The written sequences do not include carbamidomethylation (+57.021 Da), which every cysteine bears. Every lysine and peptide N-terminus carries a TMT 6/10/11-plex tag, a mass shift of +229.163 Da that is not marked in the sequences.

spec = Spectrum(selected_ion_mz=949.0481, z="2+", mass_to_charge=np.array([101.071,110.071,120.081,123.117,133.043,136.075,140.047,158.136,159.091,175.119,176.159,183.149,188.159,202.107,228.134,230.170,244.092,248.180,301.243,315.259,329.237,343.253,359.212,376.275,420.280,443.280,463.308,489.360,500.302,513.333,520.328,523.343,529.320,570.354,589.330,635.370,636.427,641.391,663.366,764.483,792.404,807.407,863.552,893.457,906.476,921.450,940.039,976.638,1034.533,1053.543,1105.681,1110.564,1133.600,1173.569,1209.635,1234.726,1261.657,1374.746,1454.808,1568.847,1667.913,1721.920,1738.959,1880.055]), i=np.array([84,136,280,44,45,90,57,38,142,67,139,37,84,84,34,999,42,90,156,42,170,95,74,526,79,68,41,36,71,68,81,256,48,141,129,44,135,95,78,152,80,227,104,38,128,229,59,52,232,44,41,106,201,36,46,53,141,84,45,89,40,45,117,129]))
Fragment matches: 376.275 = y1, 523.343 = y2, 636.427 = y3, 764.483 = y4, 863.552 = y5, 976.638 = y6, 1105.681 = y7, 1234.726 = y8, 1454.808 = y10, 1568.847 = y11, 329.237 = b1, 443.280 = b2, 500.302 = b3, 663.366 = b4, 792.404 = b5, 921.450 = b6, 1034.533 = b7, 1133.600 = b8, 1261.657 = b9, 1374.746 = b10, 301.243 = a1, 635.370 = a4, 893.457 = a6, 940.039 = parent-H2O^2, 228.134 = int(VQ), 101.071 = Q immonium, 120.081 = F immonium, 136.075 = Y immonium, 230.170 = intact tag
First choice: VNGYEELVQIFK (99%)
Formula: C83[13C]8H143N17[15N]2O24
Theoretical neutral mass: 1896.0762 Da
Precursor mass error: +2.8 ppm
Share of listed intensity explained: 62%
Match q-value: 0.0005
From protein: TOG domain-containing protein (NEMVEDRAFT_v1g183698, A7RZB8)
Protein's organism: Nematostella vectensis
Residues whose order the peaks leave open: none

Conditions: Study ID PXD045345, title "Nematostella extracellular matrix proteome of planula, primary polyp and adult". Sample source (organism): Nematostella vectensis. Conditions of this sample: material: decellularized mesoglea (extracellular matrix). enzyme=trypsin. Instrument for these spectra: Q Exactive.